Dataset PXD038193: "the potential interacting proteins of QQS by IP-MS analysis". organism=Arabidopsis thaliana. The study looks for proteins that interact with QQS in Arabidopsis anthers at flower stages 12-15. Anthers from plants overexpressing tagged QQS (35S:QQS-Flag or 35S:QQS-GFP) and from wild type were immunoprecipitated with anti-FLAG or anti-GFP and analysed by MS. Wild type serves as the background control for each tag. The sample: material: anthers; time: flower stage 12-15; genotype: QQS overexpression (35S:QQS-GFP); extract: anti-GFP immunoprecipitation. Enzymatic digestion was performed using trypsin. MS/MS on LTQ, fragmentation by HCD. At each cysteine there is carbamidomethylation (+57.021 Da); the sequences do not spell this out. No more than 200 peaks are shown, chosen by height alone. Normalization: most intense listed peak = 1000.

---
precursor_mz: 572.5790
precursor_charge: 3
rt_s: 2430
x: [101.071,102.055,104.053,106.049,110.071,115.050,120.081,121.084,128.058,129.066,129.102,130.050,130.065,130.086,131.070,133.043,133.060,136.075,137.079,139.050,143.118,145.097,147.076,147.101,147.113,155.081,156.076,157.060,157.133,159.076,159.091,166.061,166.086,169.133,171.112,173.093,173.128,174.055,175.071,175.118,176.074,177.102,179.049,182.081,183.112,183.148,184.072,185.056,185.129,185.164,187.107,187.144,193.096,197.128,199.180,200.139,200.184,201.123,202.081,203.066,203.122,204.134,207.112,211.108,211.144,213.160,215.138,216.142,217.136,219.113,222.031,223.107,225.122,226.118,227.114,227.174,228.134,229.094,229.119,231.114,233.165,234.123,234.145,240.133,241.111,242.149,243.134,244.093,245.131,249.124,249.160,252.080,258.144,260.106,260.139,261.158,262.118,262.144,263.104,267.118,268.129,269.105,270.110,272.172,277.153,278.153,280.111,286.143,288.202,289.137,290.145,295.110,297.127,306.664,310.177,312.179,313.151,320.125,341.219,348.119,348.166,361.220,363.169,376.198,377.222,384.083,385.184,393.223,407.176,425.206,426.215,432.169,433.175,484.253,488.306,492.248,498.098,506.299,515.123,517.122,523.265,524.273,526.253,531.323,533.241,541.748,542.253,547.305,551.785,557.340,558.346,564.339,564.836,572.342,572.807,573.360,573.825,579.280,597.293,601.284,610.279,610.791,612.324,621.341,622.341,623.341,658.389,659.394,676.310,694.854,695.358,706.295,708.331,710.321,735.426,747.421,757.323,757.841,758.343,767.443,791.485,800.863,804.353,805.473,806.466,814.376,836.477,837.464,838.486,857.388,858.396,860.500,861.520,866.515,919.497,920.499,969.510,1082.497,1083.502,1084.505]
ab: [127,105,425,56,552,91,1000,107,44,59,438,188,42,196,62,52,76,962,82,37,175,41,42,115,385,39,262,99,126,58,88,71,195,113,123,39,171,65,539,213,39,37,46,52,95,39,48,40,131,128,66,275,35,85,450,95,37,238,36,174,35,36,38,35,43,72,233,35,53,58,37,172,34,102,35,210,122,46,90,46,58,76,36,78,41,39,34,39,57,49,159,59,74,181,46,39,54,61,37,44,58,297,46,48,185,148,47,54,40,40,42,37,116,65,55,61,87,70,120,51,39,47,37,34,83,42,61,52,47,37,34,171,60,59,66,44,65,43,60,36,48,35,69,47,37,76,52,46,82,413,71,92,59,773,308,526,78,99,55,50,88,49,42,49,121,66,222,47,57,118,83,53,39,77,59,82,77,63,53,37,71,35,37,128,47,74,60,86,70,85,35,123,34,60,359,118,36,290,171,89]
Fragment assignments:
- 120.081: imm(F)
- 136.075: imm(Y)
- 110.071: imm(H)
- 175.071: a2
- 129.102: y1-H2O
- 104.053: imm(M)
- 147.113: y1
- 1082.497: y9
- 130.086: y1-NH3
- 203.066: b2
- 432.169: internal YMH
- 1083.502: y9 isotope
- 278.153: y2
- 101.071: imm(Q)
- 121.084: imm(F) isotope
- 579.280: y5
- 1084.505: y9 2nd isotope
- 610.279: y10++
- 857.388: y7
- 377.222: y3
- 137.079: imm(Y) isotope
- 757.323: y12++
- 710.321: y6
- 541.748: y9++
- 433.175: internal MSDV
- 542.253: y9++ isotope
- 348.119: b3-H2O
- 601.284: y10-H2O++
- 407.176: internal QFM
- 492.248: y4
- 290.145: y5++
- 185.056: b2-H2O
- 176.074: a2 isotope
- 533.241: y9-NH3++
- 858.396: y7 isotope
Possible sequences: {"DSYMHPQFMSDVMK": 0.95}
PTMs: none; Monoisotopic mass: 1714.7153 Da; Precursor error: -0.1 ppm; Intensity explained: 32%; Bonds covered: 10 of 13; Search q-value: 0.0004; Protein: ABC transporter E family member 2 (ABCE2, Q8LPJ4); Residues: 440-453; Organism: Arabidopsis thaliana; Measured neutral mass: 1714.715 Da; Residues whose order the peaks leave open: D1-S2, Y3-M4, P6-Q7